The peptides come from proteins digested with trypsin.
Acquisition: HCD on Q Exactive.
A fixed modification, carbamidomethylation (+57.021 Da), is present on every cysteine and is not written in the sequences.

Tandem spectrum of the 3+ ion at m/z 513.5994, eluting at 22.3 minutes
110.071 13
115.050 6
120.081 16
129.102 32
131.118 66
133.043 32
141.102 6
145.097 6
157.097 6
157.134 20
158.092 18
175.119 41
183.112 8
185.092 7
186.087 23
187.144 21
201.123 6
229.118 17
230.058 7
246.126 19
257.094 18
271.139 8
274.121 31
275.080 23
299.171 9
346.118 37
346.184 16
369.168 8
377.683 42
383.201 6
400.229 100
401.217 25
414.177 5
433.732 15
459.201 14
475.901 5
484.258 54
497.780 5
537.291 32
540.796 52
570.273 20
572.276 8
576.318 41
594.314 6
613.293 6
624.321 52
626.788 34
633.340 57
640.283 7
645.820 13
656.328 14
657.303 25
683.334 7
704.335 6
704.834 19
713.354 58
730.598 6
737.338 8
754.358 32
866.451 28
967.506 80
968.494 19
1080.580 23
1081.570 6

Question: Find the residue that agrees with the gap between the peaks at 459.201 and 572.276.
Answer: Gap: 113.075 | Match: leucine or isoleucine (L/I) | Residue mass: 113.084

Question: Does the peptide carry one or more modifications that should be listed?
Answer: Yes, the peptide carries a diglycine remnant of ubiquitin on K7.

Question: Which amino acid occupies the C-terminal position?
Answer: Arginine, R.

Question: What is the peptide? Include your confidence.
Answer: ICNAITK(+114.04)SHPQR
Estimated confidence: 0.99

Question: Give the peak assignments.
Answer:
immonium H 110.071
immonium C(cam) 133.043
y1-NH3 158.092
y1 175.119
int. NA 186.087
a2 246.126
b2 274.121
int. CN 275.080
int. NAI 299.171
int. CNA 346.118
y3-NH3 383.201
y3 400.229
y6++ 433.732
b4 459.201
y7++ 484.258
y4 537.291
y8++ 540.796
b5 572.276
y9++ 576.318
y5 624.321
y10++ 633.340
y11-NH3++ 704.834
y11++ 713.354
y6 866.451
y7 967.506
y8 1080.580